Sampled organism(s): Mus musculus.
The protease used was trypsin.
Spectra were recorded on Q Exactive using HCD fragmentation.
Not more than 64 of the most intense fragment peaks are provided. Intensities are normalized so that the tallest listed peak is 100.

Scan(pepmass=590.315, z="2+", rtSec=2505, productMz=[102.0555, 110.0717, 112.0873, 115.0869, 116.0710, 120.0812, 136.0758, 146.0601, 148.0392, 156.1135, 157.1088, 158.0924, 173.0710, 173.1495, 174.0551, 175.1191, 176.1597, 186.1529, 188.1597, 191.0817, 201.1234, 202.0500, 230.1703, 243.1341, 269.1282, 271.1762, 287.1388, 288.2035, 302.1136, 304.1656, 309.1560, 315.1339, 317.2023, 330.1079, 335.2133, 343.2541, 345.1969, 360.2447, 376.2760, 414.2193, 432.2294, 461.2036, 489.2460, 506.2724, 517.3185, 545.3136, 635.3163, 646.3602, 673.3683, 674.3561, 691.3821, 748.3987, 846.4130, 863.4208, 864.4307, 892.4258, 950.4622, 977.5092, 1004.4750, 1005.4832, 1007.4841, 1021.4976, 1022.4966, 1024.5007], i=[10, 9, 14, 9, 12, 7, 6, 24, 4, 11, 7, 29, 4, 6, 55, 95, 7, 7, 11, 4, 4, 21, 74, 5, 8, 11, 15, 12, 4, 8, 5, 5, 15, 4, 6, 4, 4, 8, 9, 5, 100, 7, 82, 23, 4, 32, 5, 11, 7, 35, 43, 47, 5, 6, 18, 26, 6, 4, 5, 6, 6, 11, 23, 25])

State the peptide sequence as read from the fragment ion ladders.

Precursor record: m/z 590.315 | charge 2+ | neutral mass 1178.615 Da.

y series (read from the C-terminus; start 19.018, water plus a proton):
y1 175.1191: +156.1013 = R
y2 288.2035: +113.0844 = L/I
y(n) 506.2724: +218.0689 = a gap consistent with A + M(+15.99), or M + S
y(n) 635.3163: +129.0439 = E
y(n) 748.3987: +113.0824 = L/I
y(n) 863.4208: +115.0221 = D
Spacing between the final y ion and MH+: 316.20 = S with the terminal +229.16

b series, N-terminal residue first, counted from a proton (1.007):
b1 317.2023: +316.1950 = S with the terminal +229.16
b2 432.2294: +115.0271 = D
b3 545.3136: +113.0842 = L/I
b4 674.3561: +129.0425 = E
b(n) 892.4258: +218.0697 = a gap consistent with A + M(+15.99), or M + S
Step from the last b ion to MH+ less water: 269.19 = a gap consistent with L/I + R

These singly charged ions give only part of the sequence: [+229.1629]-SDLE{218.0697}LR. Read L as L or I.

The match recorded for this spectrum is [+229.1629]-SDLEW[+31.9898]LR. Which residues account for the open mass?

Gap 218.0697 -> W[+31.9898] (218.069)
Its calculated mass is 1178.613 Da, and the precursor gives 1178.615.

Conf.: 0.90
What each peak is: 432.23 [b2] | 175.12 [y1] | 489.25 [y3-NH3] | 230.17 [intact tag] | 748.40 [y5] | 674.36 [b4] | 545.31 [b3] | 158.09 [y1-NH3] | 892.43 [b5] | 506.27 [y3] | 864.43 [a5] | 317.20 [b1] | 112.09 [Imm-R-NH3] | 288.20 [y2] | 646.36 [a4] | 271.18 [y2-NH3] | 102.06 [Imm-E] | 461.20 [LEW[+31.9898] internal] | 157.11 [y1-H2O] | 863.42 [y6] | 635.32 [y4] | 243.13 [LE internal] | 309.16 [y4-H2O²⁺] | 414.22 [b2-H2O] | 517.32 [a3]